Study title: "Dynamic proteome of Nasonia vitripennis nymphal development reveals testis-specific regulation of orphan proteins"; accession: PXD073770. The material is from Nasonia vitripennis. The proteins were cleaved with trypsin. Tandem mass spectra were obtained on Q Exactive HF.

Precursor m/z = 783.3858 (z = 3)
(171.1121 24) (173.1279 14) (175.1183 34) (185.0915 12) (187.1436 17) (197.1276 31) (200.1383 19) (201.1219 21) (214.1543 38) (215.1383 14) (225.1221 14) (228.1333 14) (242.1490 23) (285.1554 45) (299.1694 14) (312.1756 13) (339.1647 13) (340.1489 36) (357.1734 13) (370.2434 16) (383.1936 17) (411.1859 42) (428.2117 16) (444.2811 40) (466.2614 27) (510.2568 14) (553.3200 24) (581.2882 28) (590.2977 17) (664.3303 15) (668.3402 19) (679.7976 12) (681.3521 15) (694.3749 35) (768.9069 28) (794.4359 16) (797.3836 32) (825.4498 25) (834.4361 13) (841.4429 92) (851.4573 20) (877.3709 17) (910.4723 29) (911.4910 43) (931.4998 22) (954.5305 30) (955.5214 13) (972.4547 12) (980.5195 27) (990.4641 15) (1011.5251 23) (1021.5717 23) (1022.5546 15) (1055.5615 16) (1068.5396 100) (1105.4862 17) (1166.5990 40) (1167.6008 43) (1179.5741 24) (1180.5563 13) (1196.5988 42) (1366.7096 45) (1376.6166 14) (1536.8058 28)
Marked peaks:
y_4 466.26
y_5 581.29
y_6 694.37
y_7 841.44
y_8 954.53
y_9 1055.56
b_8 877.37
b_9 990.46
b_10 1105.49
y_2-H2O 200.14
y_2-NH3 201.12
y_4-NH3^2+ 225.12
y_15-H2O^2+ 851.46
b_9-H2O 972.45
b_13-H2O 1376.62
Best hit: ASEFGHFTIDSTTIFIDTFAK
Conf.: 0.90
Formula: C109H158N24O34
Theoretical neutral mass: 2347.1372 Da
Precursor error: -0.7 ppm
Bonds covered: 9 of 20
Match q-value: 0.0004
Measured neutral mass: 2347.136 Da
Probably co-isolated: QLDAVTAIGLGLQGTLEDQLHR, 3+, precursor 783.42. Ions: y_1 175.12, b_2 242.15, y_2 312.18, b_3 357.17, b_4 428.21, y_4 553.32, y_5 668.34, y_6 797.38, y_7 910.47, y_9 1068.54, y_10 1196.60, y_14 1536.81